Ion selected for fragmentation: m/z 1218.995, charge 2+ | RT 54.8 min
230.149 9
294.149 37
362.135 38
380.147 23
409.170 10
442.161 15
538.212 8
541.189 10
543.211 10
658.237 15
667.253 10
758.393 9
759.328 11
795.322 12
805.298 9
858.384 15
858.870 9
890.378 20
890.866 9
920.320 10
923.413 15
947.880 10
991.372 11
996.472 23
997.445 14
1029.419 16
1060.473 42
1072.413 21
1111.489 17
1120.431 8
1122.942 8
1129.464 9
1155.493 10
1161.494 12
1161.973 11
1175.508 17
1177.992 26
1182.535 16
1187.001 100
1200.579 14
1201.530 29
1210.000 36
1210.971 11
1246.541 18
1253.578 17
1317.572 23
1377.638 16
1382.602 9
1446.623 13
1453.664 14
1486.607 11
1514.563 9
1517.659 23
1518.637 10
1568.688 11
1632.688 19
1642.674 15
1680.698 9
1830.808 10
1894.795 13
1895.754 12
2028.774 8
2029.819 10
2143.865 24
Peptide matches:
#1 DTYYDFDAEAADHKQEEDM(ox)K, 0.99
PTMs: oxidation on M19; Calculated mass: 2435.9700 Da; Share of listed intensity explained: 74%; Protein: Transcription elongation factor SPT6 (SUPT6H, Q7KZ85); Location: 1298-1317; Taxon: Homo sapiens; Order taken from the database: T2-Y3, M19-K20
Assignments: 294.149 (y2) | 409.170 (y3) | 538.212 (y4) | 667.253 (y5) | 795.322 (y6) | 923.413 (y7) | 1060.473 (y8) | 1175.508 (y9) | 1246.541 (y10) | 1317.572 (y11) | 1446.623 (y12) | 1517.659 (y13) | 759.328 (y13++) | 1632.688 (y14) | 890.378 (y15++) | 1894.795 (y16) | 947.880 (y16++) | 1029.419 (y17++) | 1161.494 (y19++) | 380.147 (b3) | 543.211 (b4) | 658.237 (b5) | 805.298 (b6) | 920.320 (b7) | 991.372 (b8) | 1120.431 (b9) | 1514.563 (b13) | 1642.674 (b14) | 2028.774 (b17) | 2143.865 (b18) | 1072.413 (b18++) | 230.149 (y2-CH4SO) | 996.472 (y8-CH4SO) | 1182.535 (y10-CH4SO) | 1253.578 (y11-CH4SO) | 1453.664 (y13-CH4SO) | 1568.688 (y14-CH4SO) | 858.384 (y15-CH4SO++) | 362.135 (b3-H2O) | 1187.001 (precursor-CH4SO++) | 1210.000 (precursor-H2O++) | 442.161 (internal YYD)

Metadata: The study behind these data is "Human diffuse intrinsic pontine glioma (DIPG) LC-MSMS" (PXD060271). Sample origin: Homo sapiens. Proteins were subjected to digestion with trypsin. Note that the data were acquired on Q Exactive HF with HCD fragmentation.